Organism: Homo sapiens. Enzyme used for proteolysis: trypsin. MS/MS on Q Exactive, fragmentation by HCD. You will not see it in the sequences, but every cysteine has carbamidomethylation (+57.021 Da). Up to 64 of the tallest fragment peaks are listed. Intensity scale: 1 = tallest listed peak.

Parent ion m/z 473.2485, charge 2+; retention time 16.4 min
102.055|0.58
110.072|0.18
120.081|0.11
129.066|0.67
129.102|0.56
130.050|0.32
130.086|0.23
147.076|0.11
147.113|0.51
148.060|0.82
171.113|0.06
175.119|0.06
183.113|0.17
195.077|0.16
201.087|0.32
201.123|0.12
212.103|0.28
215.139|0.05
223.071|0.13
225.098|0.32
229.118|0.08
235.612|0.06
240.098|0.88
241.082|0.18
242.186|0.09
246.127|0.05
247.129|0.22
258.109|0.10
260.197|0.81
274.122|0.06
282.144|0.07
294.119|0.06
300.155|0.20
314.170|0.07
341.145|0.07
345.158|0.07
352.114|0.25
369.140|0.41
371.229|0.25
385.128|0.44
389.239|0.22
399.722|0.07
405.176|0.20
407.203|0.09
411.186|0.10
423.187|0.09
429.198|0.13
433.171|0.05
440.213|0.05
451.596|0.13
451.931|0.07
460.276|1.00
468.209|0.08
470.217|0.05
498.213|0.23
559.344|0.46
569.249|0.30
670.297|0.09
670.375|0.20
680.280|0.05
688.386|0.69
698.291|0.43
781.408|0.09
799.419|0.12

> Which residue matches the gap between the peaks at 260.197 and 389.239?
Subtraction gives 129.042, which matches the residue mass of glutamate (E) (129.043).

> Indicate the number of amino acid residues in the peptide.
Residues: 8.

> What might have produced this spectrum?
1. EQEVAELK [high, 99%]

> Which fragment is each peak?
- a1, 102.055
- y1-H2O, 129.102
- y1-NH3, 130.086
- y1, 147.113
- int VA, 171.113
- int AE, 201.087
- int EV-CO, 201.123
- int EV, 229.118
- b2-H2O, 240.098
- b2-NH3, 241.082
- y2-H2O, 242.186
- b2, 258.109
- y2, 260.197
- int EVA-H2O, 282.144
- int EVA, 300.155
- int AEL, 314.170
- b3-H2O, 369.140
- y3-H2O, 371.229
- y3, 389.239
- y7-H2O²⁺, 399.722
- int EVAE, 429.198
- y4, 460.276
- b4-H2O, 468.209
- y5, 559.344
- y6-H2O, 670.375
- y6, 688.386
- y7-NH3, 799.419

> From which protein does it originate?
Golgin subfamily A member 4 (GOLGA4, Q13439), residues 1070 to 1077 (not unique: other genes encoding it, 1).

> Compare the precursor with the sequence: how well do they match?
The theoretical m/z is 473.2480, which gives an error of +1.0 ppm.